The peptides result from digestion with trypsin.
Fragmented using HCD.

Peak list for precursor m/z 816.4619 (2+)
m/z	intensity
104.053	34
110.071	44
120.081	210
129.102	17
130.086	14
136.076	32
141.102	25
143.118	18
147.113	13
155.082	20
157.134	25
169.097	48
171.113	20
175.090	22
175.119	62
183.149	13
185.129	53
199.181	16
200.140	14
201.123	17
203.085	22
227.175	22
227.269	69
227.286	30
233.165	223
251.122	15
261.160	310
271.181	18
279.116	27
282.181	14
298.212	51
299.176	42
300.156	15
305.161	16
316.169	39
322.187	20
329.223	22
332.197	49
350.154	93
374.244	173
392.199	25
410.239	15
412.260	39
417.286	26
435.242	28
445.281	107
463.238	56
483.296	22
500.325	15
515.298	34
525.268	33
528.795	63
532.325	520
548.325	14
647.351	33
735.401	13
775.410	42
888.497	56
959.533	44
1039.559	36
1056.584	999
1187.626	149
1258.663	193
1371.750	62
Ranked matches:
1. FLIAMPALQDPIFR (90%)
Mods: none; Elemental formula: C78H122N18O18S; Precursor error: +11.5 ppm; Backbone bonds with an ion: 11 of 13; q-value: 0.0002; Neutral mass: 1630.909 Da; Termini: one end was not made by the enzyme; Residues whose order the peaks leave open: F1-L2, P11-I12
Assigned peaks: y9 at 1056.584 | y4 at 532.325 | b2 at 261.160 | a2 at 233.165 | imm F at 120.081 | y11 at 1258.663 | b3 at 374.244 | y10 at 1187.626 | b4 at 445.281 | y9^2 at 528.795 | y12 at 1371.750 | y1 at 175.119 | y7 at 888.497 | int(IA) at 185.129 | int(LIA) at 298.212 | int(PA) at 169.097 | y8 at 959.533 | y6 at 775.410 | int(IAM) at 316.169 | y9-17 at 1039.559 | y4-17 at 515.298 | imm M at 104.053 | int(PALQD) at 525.268 | y5 at 647.351 | a4 at 417.286 | int(PA-28) at 141.102 | int(IA-28) at 157.134 | int(AM-28) at 175.090 | int(LI) at 227.175 | int(AM) at 203.085 | y2 at 322.187 | int(LI-28) at 199.181 | y2-17 at 305.161 | int(PALQ) at 410.239 | int(PAL) at 282.181